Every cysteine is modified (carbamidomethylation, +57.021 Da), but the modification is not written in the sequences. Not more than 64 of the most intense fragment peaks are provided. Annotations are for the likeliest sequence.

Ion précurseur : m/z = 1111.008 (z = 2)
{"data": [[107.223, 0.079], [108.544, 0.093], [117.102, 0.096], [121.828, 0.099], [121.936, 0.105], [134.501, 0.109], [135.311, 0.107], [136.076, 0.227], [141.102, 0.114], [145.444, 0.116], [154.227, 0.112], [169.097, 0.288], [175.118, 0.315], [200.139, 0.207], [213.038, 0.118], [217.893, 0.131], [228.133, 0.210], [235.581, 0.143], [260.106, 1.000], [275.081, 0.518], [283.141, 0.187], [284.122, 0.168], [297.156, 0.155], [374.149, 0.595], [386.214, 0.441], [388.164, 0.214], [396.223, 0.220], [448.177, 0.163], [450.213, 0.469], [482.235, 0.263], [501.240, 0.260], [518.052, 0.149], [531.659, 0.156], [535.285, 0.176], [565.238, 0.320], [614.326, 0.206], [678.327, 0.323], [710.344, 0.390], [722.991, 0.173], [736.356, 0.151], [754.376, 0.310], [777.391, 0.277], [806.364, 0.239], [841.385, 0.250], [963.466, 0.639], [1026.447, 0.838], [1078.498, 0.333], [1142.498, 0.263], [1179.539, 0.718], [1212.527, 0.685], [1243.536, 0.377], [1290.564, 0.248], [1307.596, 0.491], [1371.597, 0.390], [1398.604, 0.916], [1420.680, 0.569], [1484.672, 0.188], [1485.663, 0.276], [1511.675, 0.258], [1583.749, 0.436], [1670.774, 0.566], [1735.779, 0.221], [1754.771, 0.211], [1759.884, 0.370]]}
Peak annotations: {"136.08": "imm(Y)", "175.12": "y1", "260.11": "b2", "374.15": "b3", "386.21": "y3-CH4SO", "388.16": "int. CNL", "450.21": "y3", "501.24": "y4-CH4SO", "565.24": "y4", "614.33": "y5-CH4SO", "678.33": "y5", "777.39": "y6-CH4SO", "841.39": "y6", "963.47": "y7-CH4SO", "1078.50": "y8-CH4SO", "1142.50": "y8", "1179.54": "y9-CH4SO", "1243.54": "y9", "1307.60": "y10-CH4SO", "1371.60": "y10", "1420.68": "y11-CH4SO", "1484.67": "y11", "1485.66": "y11 isotope", "1583.75": "y12-CH4SO", "1670.77": "y13-CH4SO", "1754.77": "b14-NH3"}
Sequence: VCNLSYLQTDWYIDQM[Oxidation]R [very high, 99%]
Molecular formula: C97H145N25O31S2; Matched intensity: 53%; Backbone bonds with an ion: 11 of 16; Order taken from the database: V1-C2, L4-Y6, D10-W11, Q15-M16
Probably co-isolated: IDPAANQIWWGYGTETENR [z=2] - b7 710.34, y7 806.36, y9 1026.45, y10 1212.53, y11 1398.60

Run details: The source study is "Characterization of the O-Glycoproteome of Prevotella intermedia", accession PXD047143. The sample originates from Prevotella intermedia ATCC 25611 = DSM 20706. Recorded for this sample: strain: ATCC 25611. Digestion enzyme: trypsin. Run on Orbitrap Fusion Lumos.